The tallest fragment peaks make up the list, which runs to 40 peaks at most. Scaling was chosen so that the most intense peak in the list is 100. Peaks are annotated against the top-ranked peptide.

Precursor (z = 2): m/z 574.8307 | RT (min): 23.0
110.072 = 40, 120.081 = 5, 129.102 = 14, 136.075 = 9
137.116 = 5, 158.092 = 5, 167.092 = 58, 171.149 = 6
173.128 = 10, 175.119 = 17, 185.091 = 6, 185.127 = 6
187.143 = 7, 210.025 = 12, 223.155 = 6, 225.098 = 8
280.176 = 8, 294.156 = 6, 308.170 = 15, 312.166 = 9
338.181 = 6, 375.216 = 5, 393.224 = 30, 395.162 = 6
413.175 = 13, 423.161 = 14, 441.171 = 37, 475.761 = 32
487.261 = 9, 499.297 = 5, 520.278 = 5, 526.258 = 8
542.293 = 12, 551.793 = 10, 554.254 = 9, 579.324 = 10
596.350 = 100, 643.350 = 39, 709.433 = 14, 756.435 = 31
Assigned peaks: 110.072 = immonium H | 643.350 = y7 | 475.761 = y9^2 | 756.435 = y8 | 393.224 = b3 | 175.119 = y1 | 312.166 = y3-NH3 | 487.261 = y5 | 171.149 = a2 | 375.216 = b3-H2O | 158.092 = y1-NH3
Matches:
- VVH[Carbamidomethyl]LGVGTPGR (0.90)
Chemical formula: C50H85N17O14
Calculated mass: 1147.6462 Da
Precursor error: +0.6 ppm
Explained intensity: 35%
Backbone bonds with an ion: 5 of 10
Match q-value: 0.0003
Protein match: Protein CMSS1 (CMSS1, Q9BQ75)
Protein positions: 205-215
Neutral mass: 1147.647 Da
Order not shown by the fragments: G5-V6, G7-G10

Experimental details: The sample material stems from Homo sapiens. Sample details: strain: HEK293T; material: nuclear extract pull-down; extract: mononucleosome pull-down, in-gel digest; bait: H2AK119ub1 mononucleosome and unmodified H2A mononucleosome mixed. Cleavage enzyme: trypsin. MS2 spectra: HCD, acquired on Q Exactive.